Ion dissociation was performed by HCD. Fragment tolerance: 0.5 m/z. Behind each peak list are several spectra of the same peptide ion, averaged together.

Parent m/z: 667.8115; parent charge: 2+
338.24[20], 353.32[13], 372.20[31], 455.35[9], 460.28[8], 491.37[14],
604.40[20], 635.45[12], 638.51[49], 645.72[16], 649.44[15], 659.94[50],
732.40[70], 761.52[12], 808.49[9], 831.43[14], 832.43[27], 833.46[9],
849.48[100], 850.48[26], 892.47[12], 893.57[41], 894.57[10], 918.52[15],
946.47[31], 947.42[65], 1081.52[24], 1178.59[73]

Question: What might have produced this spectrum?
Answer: RPYADMDDVPR
Probability: 99%

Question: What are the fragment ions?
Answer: 732.40 [y6]; 918.52 [y8]; 1081.52 [y9]; 1178.59 [y10]; 849.48 [b7]; 353.32 [y3-H2O]; 831.43 [b7-H2O]; 832.43 [b7-NH3]; 946.47 [b8-H2O]; 947.42 [b8-NH3]; 460.28 [a4]; 833.46 [b7-NH3 13C]; 850.48 [b7 13C]

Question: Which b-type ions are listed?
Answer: b7.

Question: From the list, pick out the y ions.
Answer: y6, y8, y9 and y10.

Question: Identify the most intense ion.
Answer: What appears at m/z 849.48 is b7, namely the first 7 residues (RPYADMD), charge 1+.

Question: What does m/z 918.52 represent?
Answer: m/z 918.52 = y8; the last 8 residues (ADMDDVPR), charge 1+.